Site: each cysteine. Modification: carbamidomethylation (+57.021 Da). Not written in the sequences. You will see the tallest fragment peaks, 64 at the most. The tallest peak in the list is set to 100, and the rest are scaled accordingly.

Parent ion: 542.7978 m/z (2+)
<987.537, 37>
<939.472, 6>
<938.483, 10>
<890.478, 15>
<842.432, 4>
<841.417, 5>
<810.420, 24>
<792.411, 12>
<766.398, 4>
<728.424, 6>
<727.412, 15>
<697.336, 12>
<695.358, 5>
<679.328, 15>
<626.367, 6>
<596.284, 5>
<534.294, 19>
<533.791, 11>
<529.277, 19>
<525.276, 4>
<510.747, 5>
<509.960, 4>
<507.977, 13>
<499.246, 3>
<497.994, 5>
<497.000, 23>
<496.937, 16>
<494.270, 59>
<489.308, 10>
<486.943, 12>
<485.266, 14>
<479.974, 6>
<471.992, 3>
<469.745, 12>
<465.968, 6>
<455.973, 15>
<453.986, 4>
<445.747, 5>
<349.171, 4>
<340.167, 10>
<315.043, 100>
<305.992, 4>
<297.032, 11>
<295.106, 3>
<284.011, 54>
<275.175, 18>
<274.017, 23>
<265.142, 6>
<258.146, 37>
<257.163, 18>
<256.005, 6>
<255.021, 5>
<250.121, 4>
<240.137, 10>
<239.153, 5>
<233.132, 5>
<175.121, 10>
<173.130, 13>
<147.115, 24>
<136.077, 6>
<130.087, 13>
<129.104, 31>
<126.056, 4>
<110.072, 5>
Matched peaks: 147.115 -> y1, 275.175 -> y2, 489.308 -> y4, 626.367 -> y5, 727.412 -> y6, 890.478 -> y7, 445.747 -> y7++, 987.537 -> y8, 494.270 -> y8++, 596.284 -> b5, 697.336 -> b6, 349.171 -> b6++, 810.420 -> b7, 938.483 -> b8, 469.745 -> b8++, 129.104 -> y1-H2O, 130.087 -> y1-NH3, 257.163 -> y2-H2O, 258.146 -> y2-NH3, 485.266 -> y8-H2O++, 340.167 -> b3-H2O, 679.328 -> b6-H2O, 792.411 -> b7-H2O, 533.791 -> prec-H2O++, 110.072 -> imm. H, 136.077 -> imm. Y
Possible sequences:
* PPYTHTIQK	99%
Modified residues: none | Molecular formula: C50H77N13O14 | Theoretical neutral mass: 1083.5713 Da | Precursor error: +9.0 ppm | Protein match: Epidermal growth factor receptor kinase substrate 8 (EPS8, Q12929) | Protein positions: 600-608 | Species: Homo sapiens | Residues whose order the peaks leave open: none

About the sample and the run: Sample source (organism): Homo sapiens. Precursor fragmentation: HCD.